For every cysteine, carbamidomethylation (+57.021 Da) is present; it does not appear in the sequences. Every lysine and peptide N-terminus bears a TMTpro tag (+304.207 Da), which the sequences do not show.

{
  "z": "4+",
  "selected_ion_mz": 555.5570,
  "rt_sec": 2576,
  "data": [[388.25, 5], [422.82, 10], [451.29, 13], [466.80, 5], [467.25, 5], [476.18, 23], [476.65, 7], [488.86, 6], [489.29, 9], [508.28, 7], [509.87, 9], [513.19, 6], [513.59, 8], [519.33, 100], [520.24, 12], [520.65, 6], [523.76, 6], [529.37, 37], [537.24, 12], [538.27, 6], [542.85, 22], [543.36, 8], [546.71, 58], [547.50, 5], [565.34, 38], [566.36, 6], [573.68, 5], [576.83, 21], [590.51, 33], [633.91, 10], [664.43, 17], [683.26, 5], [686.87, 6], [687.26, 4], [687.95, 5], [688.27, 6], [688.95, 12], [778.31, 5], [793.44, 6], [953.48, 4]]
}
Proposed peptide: KYDHNCEVNK, probability 0.99
Elemental formula: C78[13C]21H158N20[15N]6O28S | Monoisotopic mass: 2218.1986 Da | Precursor error: +0.1 ppm | Bonds covered: 7 of 9 | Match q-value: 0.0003 | Protein: Pyrrolo-quinoline quinone repeat domain-containing protein (KY5_3345c, A0A291QA52) | Taxon: Streptomyces formicae | Precursor neutral mass: 2218.199 Da | Stretches of unproven order: K1-D3
Ions assigned: 451.29 is y1 | 508.28 is b3^2 | 519.33 is b7^3 | 565.34 is y2 | 566.36 is y2 13C | 576.83 is b4^2 | 590.51 is b9^3 | 633.91 is b5^2 | 664.43 is y3 | 778.31 is b7^2 | 793.44 is y4 | 953.48 is y5

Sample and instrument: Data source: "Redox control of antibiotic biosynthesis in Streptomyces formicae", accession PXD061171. Species: Streptomyces formicae. The proteins underwent trypsin digestion. Instrument: Orbitrap Eclipse, CID. Low-resolution MS/MS; allow 0.5 m/z on fragment masses.